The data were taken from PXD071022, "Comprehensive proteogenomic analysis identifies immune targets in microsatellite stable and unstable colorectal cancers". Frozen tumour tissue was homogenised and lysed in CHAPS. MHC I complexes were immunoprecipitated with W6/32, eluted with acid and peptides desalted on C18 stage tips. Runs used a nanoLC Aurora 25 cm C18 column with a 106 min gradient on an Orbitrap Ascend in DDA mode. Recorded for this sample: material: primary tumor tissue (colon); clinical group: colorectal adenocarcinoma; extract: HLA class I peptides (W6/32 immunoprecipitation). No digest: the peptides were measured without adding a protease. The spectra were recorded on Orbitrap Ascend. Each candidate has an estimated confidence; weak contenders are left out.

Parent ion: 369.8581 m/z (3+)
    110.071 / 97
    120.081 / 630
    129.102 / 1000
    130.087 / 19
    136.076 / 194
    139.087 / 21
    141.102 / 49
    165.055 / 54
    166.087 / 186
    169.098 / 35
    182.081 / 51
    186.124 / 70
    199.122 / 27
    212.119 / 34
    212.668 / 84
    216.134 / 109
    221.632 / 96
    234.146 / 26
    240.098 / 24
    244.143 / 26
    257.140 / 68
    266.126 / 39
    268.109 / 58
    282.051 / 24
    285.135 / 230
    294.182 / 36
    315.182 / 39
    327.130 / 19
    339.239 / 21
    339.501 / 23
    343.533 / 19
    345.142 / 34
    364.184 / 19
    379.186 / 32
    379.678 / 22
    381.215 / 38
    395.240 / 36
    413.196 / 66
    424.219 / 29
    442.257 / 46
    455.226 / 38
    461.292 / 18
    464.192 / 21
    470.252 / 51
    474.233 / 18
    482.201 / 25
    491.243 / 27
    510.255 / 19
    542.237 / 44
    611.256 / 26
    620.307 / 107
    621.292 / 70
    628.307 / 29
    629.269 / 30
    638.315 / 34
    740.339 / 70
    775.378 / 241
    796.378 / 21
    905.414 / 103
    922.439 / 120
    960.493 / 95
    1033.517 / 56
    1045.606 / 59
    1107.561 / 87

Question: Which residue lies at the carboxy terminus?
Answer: Phenylalanine (F).

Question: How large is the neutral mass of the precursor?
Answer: Multiplying (m/z − 1.00728) by 3 gives a neutral mass of 1106.552 Da.

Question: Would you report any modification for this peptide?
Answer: The answer is no.

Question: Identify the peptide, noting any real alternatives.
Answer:
#1 GKFHQESKF (99%)

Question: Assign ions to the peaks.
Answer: imm F 120.081, y6+ 775.378, y1+ 166.087, y7+ 922.439, y5-H2O+ 620.307, y7-NH3+ 905.414, imm H 110.071, precursor+ 1107.561, y5-NH3+ 621.292, b2+ 186.124, internal FHQ 413.196, y8-NH3+ 1033.517, b4+ 470.252, a4+ 442.257, internal FHQE 542.237, b3-H2O+ 315.182, y3+ 381.215, y2+ 294.182, b2-NH3+ 169.098, y5+ 638.315, internal QES 345.142, y6-H2O++ 379.186, internal HQES 482.201, y6-NH3++ 379.678, b7-H2O+ 796.378, b6++ 364.184, internal QES-H2O 327.130, y4+ 510.255

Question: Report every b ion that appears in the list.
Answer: b2, b4 and b6.

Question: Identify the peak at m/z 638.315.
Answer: The peak at m/z 638.315 is assigned to y5+, which represents the last 5 residues (QESKF), charge 1+.

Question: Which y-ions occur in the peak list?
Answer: y1, y2, y3, y4, y5, y6 and y7.